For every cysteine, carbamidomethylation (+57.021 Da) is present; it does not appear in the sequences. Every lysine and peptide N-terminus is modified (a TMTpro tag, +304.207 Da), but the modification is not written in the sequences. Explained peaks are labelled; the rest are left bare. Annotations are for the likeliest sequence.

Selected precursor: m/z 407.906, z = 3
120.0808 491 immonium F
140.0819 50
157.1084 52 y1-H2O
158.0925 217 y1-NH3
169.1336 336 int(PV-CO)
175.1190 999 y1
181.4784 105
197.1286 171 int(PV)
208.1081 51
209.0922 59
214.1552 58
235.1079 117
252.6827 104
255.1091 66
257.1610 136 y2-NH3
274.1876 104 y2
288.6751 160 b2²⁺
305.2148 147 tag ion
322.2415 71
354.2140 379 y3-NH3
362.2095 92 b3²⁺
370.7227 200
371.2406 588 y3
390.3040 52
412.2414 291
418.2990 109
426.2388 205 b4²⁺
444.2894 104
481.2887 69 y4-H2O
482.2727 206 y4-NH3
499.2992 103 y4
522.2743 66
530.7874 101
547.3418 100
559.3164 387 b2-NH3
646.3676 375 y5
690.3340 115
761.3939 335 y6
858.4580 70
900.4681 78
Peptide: RDFQPVR
Match confidence: 99%
Mods: only the fixed ones
Formula: C48[13C]7H89N15[15N]2O14
Monoisotopic mass: 1220.6950 Da
Matched intensity: 74%
Bond coverage: 6 of 6
Observed mass: 1220.696 Da

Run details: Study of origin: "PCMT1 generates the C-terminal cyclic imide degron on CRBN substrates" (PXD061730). The study's record names Homo sapiens and Mus musculus. Sample details: run type: fraction series; material: hippocampus; tmt channels: wild type and Crbn knockout mice (4 each); fraction: 7. Protein cleavage by trypsin. How were the spectra acquired? On Orbitrap Eclipse, using HCD.